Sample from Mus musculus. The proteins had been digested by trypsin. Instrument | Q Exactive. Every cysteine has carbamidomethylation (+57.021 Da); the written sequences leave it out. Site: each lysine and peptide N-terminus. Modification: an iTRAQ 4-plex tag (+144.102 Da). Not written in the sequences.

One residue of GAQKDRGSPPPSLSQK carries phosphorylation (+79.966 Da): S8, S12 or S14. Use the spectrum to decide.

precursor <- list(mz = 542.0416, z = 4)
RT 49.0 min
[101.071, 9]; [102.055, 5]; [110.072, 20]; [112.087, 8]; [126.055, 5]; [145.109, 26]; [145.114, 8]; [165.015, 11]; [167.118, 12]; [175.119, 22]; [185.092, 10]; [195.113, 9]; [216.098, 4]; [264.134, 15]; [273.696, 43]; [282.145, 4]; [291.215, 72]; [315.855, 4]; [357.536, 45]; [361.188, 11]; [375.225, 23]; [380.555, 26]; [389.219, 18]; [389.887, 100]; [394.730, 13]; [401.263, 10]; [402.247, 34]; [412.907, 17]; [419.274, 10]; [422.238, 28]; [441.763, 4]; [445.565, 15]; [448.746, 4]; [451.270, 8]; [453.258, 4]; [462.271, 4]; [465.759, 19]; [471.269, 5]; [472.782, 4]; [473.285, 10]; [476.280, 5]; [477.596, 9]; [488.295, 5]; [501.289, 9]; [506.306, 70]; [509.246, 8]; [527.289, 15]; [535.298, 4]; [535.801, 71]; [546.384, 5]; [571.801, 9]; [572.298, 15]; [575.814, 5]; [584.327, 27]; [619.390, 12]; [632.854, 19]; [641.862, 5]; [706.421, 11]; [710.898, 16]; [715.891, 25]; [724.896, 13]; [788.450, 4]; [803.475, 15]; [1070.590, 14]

S8 accounts for y5 at 706.421 and y6 at 803.475, which S12 cannot do. Compatible with y3 at 506.306, y4 at 619.390 and y6 at 803.475: S8. Not compatible: S14. The modified residue is S8: GAQKDRGS[+79.9663]PPPSLSQK.

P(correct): 99%
Fragment ions:
m/z 101.071: imm Q
m/z 112.087: imm R-NH3
m/z 145.109: cleaved tag
m/z 264.134: int PPS-H2O
m/z 282.145: int PPS
m/z 291.215: y1
m/z 394.730: b5++
m/z 401.263: y2-H2O
m/z 402.247: y6++
m/z 419.274: y2
m/z 441.763: y7-H2O++
m/z 472.782: b6++
m/z 488.295: y3-H2O
m/z 501.289: b7++
m/z 506.306: y3
m/z 535.801: b8-H3PO4++
m/z 584.327: b9-H3PO4++
m/z 619.390: y4
m/z 632.854: b10-H3PO4++
m/z 706.421: y5
m/z 724.896: b12-H3PO4++
m/z 788.450: b5
m/z 803.475: y6
m/z 1070.590: b8-H3PO4